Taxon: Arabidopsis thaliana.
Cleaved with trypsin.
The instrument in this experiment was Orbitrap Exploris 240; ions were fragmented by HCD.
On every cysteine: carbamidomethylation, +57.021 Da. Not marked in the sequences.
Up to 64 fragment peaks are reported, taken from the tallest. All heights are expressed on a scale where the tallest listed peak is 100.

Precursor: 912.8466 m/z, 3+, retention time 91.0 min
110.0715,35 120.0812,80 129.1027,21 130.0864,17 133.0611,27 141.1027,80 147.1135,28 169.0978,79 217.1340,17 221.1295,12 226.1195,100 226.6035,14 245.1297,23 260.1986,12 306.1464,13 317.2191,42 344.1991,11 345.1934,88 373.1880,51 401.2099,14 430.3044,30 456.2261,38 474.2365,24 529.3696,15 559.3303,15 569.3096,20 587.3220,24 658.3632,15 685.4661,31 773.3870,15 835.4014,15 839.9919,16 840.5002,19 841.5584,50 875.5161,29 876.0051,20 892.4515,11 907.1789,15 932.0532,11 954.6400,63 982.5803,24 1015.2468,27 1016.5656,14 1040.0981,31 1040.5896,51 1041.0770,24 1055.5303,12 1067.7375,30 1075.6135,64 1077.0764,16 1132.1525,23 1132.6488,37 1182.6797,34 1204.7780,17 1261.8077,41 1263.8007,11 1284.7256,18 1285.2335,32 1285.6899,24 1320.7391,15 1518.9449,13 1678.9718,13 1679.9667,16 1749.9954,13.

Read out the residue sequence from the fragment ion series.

In neutral form, the 3+ precursor at m/z 912.8466 has a mass of 2735.518 Da.

We read the y series from the C-terminus, starting from water plus a proton (19.018):
y1 147.1135: +128.0957 = K
y2 260.1986: +113.0851 = L/I
y3 317.2191: +57.0205 = G
y4 430.3044: +113.0853 = L/I
y5 529.3696: +99.0652 = V
y? 685.4661: +156.0965 = a mass that would fit R, or G + V
y? 841.5584: +156.0923 = a mass that would fit R, or G + V
y? 954.6400: +113.0816 = L/I
y? 1067.7375: +113.0975 = L/I
y? 1204.7780: +137.0405 = H
y? 1261.8077: +57.0297 = G
y? 1518.9449: +257.1372 = a mass that would fit E + K, or R + T
y? 1678.9718: +160.0269 = C(+57.02)
y? 1749.9954: +71.0236 = A
Between the last y ion and the whole peptide (MH+): 986.53 = a gap that this step does not resolve

The b ladder begins at 1.007 (a proton) and is read from the N-terminus:
b2 169.0978: +168.0905 = a mass that would fit A + P
b3 226.1195: +57.0217 = G
b4 373.1880: +147.0685 = F
b5 474.2365: +101.0485 = T
b6 587.3220: +113.0855 = L/I
b7 658.3632: +71.0412 = A
b8 773.3870: +115.0238 = D

From b 773.3870, y 1749.9954 and the neutral mass: 214.15 = a mass that would fit L/I + T

Putting the steps together: [168.0905 Da]GFTLAD[214.15 Da]AC[257.1372 Da]GHLL[156.0923 Da][156.0965 Da]VLGLK. This is not a full sequence. L = Leu or Ile.

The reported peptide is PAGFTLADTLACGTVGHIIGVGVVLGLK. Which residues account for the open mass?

168.0905 Da is PA, whose residues add up to 168.090.
214.15 Da is TL, whose residues add up to 214.132.
257.1372 Da is GTV, whose residues add up to 257.138.
156.0923 Da is GV, whose residues add up to 156.090.
156.0965 Da is GV, whose residues add up to 156.090.
Total: 2735.504 Da calculated, 2735.518 Da from the precursor.

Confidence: almost certain
Identified fragments: 147.1135 y1; 260.1986 y2; 317.2191 y3; 430.3044 y4; 529.3696 y5; 685.4661 y7; 841.5584 y9; 954.6400 y10; 1067.7375 y11; 1204.7780 y12; 1261.8077 y13; 1518.9449 y16; 1678.9718 y17; 839.9919 y17++; 1749.9954 y18; 875.5161 y18++; 932.0532 y19++; 982.5803 y20++; 1040.0981 y21++; 1075.6135 y22++; 1132.1525 y23++; 1182.6797 y24++; 1284.7256 y26++; 169.0978 b2; 226.1195 b3; 373.1880 b4; 474.2365 b5; 587.3220 b6; 658.3632 b7; 773.3870 b8; 835.4014 b17++; 129.1027 y1-H2O; 130.0864 y1-NH3; 456.2261 b5-H2O; 569.3096 b6-H2O; 141.1027 a2; 345.1934 a4; 559.3303 a6; 907.1789 parent-NH3+++; 306.1464 int. GFT; 110.0715 imm H; 120.0812 imm F; 840.5002 y17++ M+1; 1132.6488 y23++ M+1; 1285.2335 y26++ M+1; 1679.9667 y17 M+1